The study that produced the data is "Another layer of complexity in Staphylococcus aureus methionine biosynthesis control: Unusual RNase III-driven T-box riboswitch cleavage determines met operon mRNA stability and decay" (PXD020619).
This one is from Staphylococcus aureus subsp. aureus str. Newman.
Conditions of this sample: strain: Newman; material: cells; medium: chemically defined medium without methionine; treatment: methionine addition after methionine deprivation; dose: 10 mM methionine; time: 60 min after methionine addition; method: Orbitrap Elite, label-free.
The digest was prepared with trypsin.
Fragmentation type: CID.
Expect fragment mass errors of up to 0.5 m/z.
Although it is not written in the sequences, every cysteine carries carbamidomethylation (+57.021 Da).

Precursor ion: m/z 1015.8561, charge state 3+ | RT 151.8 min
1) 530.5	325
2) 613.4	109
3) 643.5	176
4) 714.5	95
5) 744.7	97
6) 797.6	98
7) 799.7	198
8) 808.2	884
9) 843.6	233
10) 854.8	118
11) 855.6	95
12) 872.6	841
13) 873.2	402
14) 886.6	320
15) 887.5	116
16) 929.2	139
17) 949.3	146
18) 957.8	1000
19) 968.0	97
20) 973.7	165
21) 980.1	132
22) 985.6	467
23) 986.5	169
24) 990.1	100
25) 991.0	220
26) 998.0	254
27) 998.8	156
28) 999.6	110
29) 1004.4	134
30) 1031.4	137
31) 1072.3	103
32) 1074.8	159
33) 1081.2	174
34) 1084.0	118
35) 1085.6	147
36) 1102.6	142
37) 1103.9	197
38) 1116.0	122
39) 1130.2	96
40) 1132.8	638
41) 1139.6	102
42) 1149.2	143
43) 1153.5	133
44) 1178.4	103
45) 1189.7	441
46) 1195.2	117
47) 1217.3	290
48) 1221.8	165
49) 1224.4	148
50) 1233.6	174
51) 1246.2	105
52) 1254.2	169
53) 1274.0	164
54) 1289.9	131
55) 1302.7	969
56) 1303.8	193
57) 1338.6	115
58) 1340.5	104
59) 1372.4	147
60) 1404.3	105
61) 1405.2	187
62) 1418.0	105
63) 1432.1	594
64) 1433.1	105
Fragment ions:
530.5  y4
613.4  b6
643.5  y5
714.5  y6
797.6  b8-H2O
808.2  y14 2+
843.6  y7
872.6  y15 2+
886.6  b9
887.5  b9 13C
929.2  y16 2+
957.8  y17 2+
973.7  y8-NH3
985.6  b10
986.5  b10 13C
1031.4  y18 2+
1103.9  y9
1132.8  b11
1189.7  b12
1217.3  y22 2+
1274.0  y23 2+
1289.9  y11
1302.7  b13
1303.8  b13 13C
1338.6  y24 2+
1372.4  b26 2+
1432.1  b14
1433.1  b14 13C
Top candidate: [Delta:H(2)C(2)]-SGSIELSDAVFGIEPNNSVLFEAINLQR (85%)
Modifications: an acetaldehyde adduct on the N-terminus | Protein: Large ribosomal subunit protein uL4 (rplD, A6QJ91) | Species: Staphylococcus aureus | Neutral mass: 3044.546 Da